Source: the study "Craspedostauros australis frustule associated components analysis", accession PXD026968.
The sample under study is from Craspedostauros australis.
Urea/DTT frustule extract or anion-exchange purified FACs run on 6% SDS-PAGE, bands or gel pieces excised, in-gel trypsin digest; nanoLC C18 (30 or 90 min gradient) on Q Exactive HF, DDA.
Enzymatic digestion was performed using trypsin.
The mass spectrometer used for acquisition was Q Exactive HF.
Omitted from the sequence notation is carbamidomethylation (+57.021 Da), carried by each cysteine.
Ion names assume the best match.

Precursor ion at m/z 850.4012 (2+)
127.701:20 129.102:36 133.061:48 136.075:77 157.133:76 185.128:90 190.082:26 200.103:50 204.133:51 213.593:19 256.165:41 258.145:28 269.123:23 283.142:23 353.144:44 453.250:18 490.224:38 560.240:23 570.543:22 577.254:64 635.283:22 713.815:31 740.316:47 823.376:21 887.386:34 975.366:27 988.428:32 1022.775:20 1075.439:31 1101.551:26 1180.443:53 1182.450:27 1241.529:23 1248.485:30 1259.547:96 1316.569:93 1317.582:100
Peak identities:
  129.102 y1-H2O
  136.075 Y immonium
  157.133 a2
  185.128 b2
  200.103 int AQ
  204.133 y2
  256.165 b3
  490.224 y6
  577.254 y7
  713.815 y15-H2O²⁺
  740.316 y8
  887.386 y9
  988.428 y10
  1241.529 y13-H2O
  1259.547 y13
  1316.569 y14
  1317.582 y14 isotope
Interpretation: ALAQGPSSTFYSGGGDGK (confident)
Elemental formula: C73H110N20O27
Monoisotopic mass: 1698.7849 Da
Matched intensity: 64%
Bond coverage: 10 of 17
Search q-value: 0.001
Source protein: Uncharacterized protein (CAUS1442_LOCUS2992, A0A7R9WQC1)
Neutral mass: 1698.788 Da
Residues whose order the peaks leave open: A1-L2, P6-S8, G13-D16, G17-K18